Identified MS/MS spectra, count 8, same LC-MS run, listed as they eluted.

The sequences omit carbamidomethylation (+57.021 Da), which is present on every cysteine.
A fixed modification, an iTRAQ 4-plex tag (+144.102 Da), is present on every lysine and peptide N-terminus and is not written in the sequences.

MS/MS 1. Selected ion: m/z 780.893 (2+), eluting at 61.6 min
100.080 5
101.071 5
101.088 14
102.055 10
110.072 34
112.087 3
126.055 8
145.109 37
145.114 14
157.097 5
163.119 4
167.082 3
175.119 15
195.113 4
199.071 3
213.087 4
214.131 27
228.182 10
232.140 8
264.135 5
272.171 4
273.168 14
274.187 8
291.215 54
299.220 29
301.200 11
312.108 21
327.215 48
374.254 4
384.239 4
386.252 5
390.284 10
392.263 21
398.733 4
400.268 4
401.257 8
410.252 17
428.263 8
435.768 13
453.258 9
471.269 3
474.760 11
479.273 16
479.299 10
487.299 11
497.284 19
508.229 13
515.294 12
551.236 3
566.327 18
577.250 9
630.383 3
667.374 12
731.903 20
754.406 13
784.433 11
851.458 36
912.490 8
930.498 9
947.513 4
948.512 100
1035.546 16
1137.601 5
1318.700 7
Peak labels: y8 (948.512); y1 (291.215); b2-H3PO4 (327.215); whole tag (145.109); y7 (851.458); b1 (312.108); y2 (392.263); parent-H3PO4²⁺ (731.903); y4 (566.327); y9 (1035.546); y6 (754.406); b3-H2O (508.229); b4-H3PO4 (515.294); y5 (667.374); y8²⁺ (474.760); y3 (479.299); y8-H2O (930.498); y1-NH3 (274.187); b3-H3PO4 (428.263); internal PP (195.113); y2-H2O (374.254)
Best hit: S(ph)ITSPPSTSSTK, probability 99%

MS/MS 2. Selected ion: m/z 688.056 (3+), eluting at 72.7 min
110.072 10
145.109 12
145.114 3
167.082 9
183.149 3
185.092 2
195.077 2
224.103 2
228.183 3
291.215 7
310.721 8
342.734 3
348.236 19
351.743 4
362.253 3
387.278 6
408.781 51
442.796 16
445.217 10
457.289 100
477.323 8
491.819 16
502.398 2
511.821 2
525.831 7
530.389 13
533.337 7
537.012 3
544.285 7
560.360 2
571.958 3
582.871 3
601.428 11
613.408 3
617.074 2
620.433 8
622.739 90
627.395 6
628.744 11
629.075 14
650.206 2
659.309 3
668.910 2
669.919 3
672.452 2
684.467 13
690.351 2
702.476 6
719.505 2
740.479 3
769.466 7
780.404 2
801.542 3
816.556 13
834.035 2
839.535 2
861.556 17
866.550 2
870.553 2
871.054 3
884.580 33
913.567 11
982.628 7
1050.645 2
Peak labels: y5²⁺ (408.781); b6-H3PO4 (884.580); y2 (348.236); b6-H3PO4²⁺ (442.796); y7-H3PO4²⁺ (491.819); b2 (530.389); b4-H2O (684.467); y5 (816.556); whole tag (145.109); b3 (601.428); y3²⁺ (310.721); y3 (620.433); y1 (291.215); y7-H3PO4 (982.628); b4 (702.476); b4²⁺ (351.743); b4-H2O²⁺ (342.734); b5 (801.542); a2 (502.398); y4 (719.505)
Best hit: LKATVT(ph)PS(ph)PVKGK, probability 99%

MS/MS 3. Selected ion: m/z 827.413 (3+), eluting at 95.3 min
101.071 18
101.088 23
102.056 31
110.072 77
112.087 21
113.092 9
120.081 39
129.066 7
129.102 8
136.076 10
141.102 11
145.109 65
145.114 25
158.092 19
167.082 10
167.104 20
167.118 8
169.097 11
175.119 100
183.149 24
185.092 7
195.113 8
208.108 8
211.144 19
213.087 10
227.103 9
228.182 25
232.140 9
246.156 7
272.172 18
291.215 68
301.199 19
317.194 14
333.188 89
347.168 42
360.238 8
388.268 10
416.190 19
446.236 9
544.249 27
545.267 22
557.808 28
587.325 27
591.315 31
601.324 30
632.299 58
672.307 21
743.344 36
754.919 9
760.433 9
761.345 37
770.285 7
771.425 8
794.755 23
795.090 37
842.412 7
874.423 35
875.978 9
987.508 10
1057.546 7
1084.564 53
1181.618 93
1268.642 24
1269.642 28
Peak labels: y1 (175.119); y11 (1181.618); y3 (333.188); whole tag (145.109); y6 (632.299); y10 (1084.564); b2 (347.168); parent-H3PO4³⁺ M+1 (795.090); y7 (761.345); b6-H3PO4 (743.344); y8 (874.423); y11²⁺ (591.315); E immonium (102.056); b9-H3PO4²⁺ (601.324); b8-H3PO4²⁺ (557.808); y12 M+1 (1269.642); b4-H3PO4 (544.249); y12 (1268.642); internal PL-CO (183.149); parent-H3PO4³⁺ (794.755); y5 (545.267); b5-H3PO4 (672.307); R-NH3 immonium (112.087); y1-NH3 (158.092); b3-H3PO4 (416.190); internal PL (211.144); Q immonium (101.071); internal PD (213.087); internal SP-H2O (167.082); y9 (987.508); b1 (232.140); b12-H3PO4²⁺ (754.919); b14-H3PO4²⁺ (875.978); internal KS (360.238); internal PP-CO (167.118); internal PP (195.113); b7-H3PO4 (842.412); internal SP (185.092); b5 (770.285)
Best hit: SDS(ph)QQAVKSPPLLESPDASR, probability 98%

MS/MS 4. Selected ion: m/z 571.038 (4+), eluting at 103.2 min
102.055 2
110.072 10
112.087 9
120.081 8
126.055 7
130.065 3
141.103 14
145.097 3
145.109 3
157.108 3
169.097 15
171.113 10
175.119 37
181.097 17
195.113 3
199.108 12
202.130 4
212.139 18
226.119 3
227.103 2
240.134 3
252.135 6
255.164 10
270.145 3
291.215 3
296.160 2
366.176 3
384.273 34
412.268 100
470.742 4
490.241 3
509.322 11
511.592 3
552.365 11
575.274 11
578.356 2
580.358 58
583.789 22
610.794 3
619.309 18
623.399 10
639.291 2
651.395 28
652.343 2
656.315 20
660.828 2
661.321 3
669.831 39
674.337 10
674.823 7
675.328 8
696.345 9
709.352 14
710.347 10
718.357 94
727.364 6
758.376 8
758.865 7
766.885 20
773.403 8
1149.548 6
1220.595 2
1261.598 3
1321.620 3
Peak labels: b3 (412.268); y12-H3PO4²⁺ (718.357); b5 (580.358); y11-H3PO4²⁺ (669.831); y1 (175.119); a3 (384.273); b6 (651.395); y9-H3PO4²⁺ (583.789); y5-H3PO4 (656.315); y13-H3PO4²⁺ (766.885); y10-H3PO4²⁺ (619.309); internal PT-H2O (181.097); internal PA (169.097); internal PA-CO (141.103); internal PT (199.108); b4 (509.322); a5 (552.365); a6 (623.399); internal PT-CO (171.113); R-NH3 immonium (112.087); internal PTA-H2O (252.135); y7-H3PO4²⁺ (470.742); b1 (202.130); internal PP (195.113); internal QP (226.119); y3 (490.241); whole tag (145.109); internal PAA (240.134); internal PTA (270.145); y1-H2O (157.108); E immonium (102.055); internal PE (227.103); internal PTAPER (652.343); internal PPT (296.160)
Best hit: GPLPAAPPTAPERQPS(ph)WER, probability 99%

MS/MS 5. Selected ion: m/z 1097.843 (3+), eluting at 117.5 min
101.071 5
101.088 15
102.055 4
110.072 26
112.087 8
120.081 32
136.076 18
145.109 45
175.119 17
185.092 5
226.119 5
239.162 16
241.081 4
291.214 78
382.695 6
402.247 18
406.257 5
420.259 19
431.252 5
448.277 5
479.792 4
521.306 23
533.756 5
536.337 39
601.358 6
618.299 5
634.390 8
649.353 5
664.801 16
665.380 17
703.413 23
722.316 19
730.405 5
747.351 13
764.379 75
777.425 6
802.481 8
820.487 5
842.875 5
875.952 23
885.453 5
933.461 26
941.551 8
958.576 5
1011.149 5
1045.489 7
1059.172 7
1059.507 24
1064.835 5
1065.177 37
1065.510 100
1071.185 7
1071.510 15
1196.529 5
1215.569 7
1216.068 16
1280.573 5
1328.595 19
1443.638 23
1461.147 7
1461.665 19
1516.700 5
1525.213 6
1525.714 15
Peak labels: parent-H3PO4³⁺ M+1 (1065.510); y1 (291.214); b6 (764.379); whole tag (145.109); y8-H3PO4²⁺ (536.337); parent-H3PO4³⁺ (1065.177); F immonium (120.081); y14-H3PO4²⁺ (933.461); b12 (1443.638); y5-H3PO4 (703.413); y13-H3PO4²⁺ (875.952); y3 (521.306); b11 (1328.595); y2 (420.259); b12²⁺ (722.316); y2-H2O (402.247); Y immonium (136.076); y10-H3PO4²⁺ (665.380); y19-H3PO4²⁺ M+1 (1216.068); b11²⁺ (664.801); b6-NH3 (747.351); R-NH3 immonium (112.087); y6-H3PO4 (802.481); y4 (634.390); y19-H3PO4²⁺ (1215.569); b6²⁺ (382.695); b9²⁺ (533.756); b5 (649.353); b21-H3PO4²⁺ (1280.573); b19²⁺ (1196.529); b2 (448.277); y7-H3PO4 (958.576); b2-NH3 (431.252); E immonium (102.055); y7-H3PO4²⁺ (479.792)
Best hit: FRGSGDTSNFDDYEEEEIRVS(ph)ITEK, probability 90%

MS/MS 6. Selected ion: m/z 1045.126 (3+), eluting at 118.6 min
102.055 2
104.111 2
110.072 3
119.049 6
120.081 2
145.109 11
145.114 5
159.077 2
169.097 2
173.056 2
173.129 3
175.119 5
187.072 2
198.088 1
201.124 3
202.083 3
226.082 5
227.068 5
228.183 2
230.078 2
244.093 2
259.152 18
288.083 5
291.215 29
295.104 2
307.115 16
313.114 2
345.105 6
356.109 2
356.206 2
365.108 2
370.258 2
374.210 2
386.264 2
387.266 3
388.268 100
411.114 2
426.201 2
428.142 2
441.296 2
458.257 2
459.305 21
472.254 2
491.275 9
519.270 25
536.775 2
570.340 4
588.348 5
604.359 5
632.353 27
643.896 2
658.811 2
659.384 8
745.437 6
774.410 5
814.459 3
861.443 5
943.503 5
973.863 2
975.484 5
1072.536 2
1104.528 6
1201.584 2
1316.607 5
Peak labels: y2 (388.268); y1 (291.215); b4 (632.353); b3 (519.270); y3 (459.305); b1 (259.152); whole tag (145.109); a3 (491.275); y5 (659.384); y9 (1104.528); b5 (745.437); internal DGDG (345.105); y4 (588.348); b10-H3PO4 (1316.607); b7-H3PO4 (943.503); a4 (604.359); y7 (861.443); internal DGD (288.083); y6 (774.410); internal EN-H2O (226.082); y8 (975.484); y4-H2O (570.340); b6-H3PO4 (814.459); internal SI (201.124); internal SI-CO (173.129); internal NS (202.083); y2-H2O (370.258); b8-H3PO4 (1072.536); E immonium (102.055); internal DG (173.056); b9-H3PO4 (1201.584); internal DA (187.072); b2 (356.206); internal GDG (230.078); internal AP (169.097); internal PYL (374.210); y3-H2O (441.296); internal EN (244.093); internal AS (159.077)
Best hit: NPYLLS(ph)EEEDGDGDASIENSDAEAPK, probability 99%

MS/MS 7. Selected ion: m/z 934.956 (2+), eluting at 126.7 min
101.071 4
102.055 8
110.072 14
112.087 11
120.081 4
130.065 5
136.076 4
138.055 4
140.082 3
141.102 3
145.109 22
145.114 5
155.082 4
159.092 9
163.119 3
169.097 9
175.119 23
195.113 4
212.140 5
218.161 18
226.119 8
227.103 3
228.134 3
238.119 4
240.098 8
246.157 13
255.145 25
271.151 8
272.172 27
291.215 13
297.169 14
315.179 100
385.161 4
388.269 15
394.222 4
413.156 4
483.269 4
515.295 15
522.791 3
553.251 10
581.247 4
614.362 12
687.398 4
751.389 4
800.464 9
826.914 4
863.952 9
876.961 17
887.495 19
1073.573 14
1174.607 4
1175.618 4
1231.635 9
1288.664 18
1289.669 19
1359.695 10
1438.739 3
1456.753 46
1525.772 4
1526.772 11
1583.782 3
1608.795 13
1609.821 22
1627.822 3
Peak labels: b2-H3PO4 (315.179); y15 (1456.753); y2 (272.172); y2-NH3 (255.145); y1 (175.119); whole tag (145.109); y9 (887.495); y13 M+1 (1289.669); y13 (1288.664); a1 (218.161); y5 (515.295); y10 (1073.573); b1 (246.157); y6 (614.362); R-NH3 immonium (112.087); y14 (1359.695); a4 (553.251); W immonium (159.092); y8 (800.464); internal PA (169.097); y12 (1231.635); internal PAG (226.119); b4 (581.247); a2 (385.161); y16-H3PO4 (1525.772); b4-H3PO4 (483.269); b2 (413.156); y15-H2O (1438.739); internal PA-CO (141.102)
Best hit: TS(ph)PAGGTWSSVVSGVPR, probability 99%

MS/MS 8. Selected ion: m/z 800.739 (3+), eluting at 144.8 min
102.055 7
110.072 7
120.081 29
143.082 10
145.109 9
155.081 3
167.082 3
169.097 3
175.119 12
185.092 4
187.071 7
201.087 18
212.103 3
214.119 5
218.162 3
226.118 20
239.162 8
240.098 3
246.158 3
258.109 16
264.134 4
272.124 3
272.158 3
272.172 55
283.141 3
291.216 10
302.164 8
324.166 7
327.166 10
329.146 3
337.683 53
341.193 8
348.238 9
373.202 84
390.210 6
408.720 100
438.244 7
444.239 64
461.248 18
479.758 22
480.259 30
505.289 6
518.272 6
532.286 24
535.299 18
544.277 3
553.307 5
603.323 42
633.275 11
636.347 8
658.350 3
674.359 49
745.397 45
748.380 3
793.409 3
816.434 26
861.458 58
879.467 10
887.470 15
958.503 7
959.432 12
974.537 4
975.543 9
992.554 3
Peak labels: y8-H3PO4 (861.458); y2 (272.172); b7 (674.359); b8 (745.397); b6 (603.323); b9 (816.434); b5 (532.286); internal PQ (226.118); b4 (461.248); internal AE (201.087); y5-H3PO4 (535.299); internal AEG (258.109); b10 (887.470); y8 (959.432); y1 (175.119); y5 (633.275); internal AA (143.082); internal PQT (327.166); whole tag (145.109); y6-H3PO4 (636.347); y3-H3PO4 (341.193); E immonium (102.055); y4-H3PO4 (438.244); b11 (958.503); internal EG (187.071); b3 (390.210); internal AAA (214.119); y9-H3PO4 (974.537); internal AAE (272.124); internal AEG-H2O (240.098); internal AAEG (329.146)
Best hit: SSAAAAAAAAAEGALLPQTPPS(ph)PR, probability 99%

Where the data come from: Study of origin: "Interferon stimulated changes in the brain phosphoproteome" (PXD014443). Sample origin: Mus musculus. The sample: material: primary astrocytes; extract: singly phosphorylated peptides; fraction: 2. The peptides come from proteins digested with trypsin. Acquisition was done on Q Exactive.